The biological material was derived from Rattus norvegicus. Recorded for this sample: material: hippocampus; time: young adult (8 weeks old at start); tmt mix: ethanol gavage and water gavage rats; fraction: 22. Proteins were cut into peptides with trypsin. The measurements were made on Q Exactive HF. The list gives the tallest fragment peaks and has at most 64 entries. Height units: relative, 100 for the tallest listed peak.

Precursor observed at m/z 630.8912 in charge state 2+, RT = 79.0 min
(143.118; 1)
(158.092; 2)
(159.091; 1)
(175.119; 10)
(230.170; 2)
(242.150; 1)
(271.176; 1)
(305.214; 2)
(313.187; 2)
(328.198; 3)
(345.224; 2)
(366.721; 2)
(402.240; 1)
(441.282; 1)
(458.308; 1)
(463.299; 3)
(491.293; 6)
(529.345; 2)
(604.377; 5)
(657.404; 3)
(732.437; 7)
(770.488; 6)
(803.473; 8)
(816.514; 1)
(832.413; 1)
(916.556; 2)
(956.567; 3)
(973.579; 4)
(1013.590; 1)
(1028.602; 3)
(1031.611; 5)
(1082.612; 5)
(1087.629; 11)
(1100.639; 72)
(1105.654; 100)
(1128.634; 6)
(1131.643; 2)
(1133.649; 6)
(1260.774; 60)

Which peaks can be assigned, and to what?
y1 = 175.119, y3 = 345.224, y4 = 458.308, y5 = 529.345, y6 = 657.404, y7 = 770.488, b1 = 491.293, b2 = 604.377, b3 = 732.437, b4 = 803.473, b5 = 916.556, b6 = 973.579, y1-NH3 = 158.092, y2-NH3 = 271.176, y3-NH3 = 328.198, y4-NH3 = 441.282, a1 = 463.299, precursor = 1260.774, imm W = 159.091, cleaved tag = 305.214

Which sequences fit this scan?
(tmtpro)-WIQAIGLR (confidence 0.99)

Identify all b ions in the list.
b1, b2, b3, b4, b5 and b6.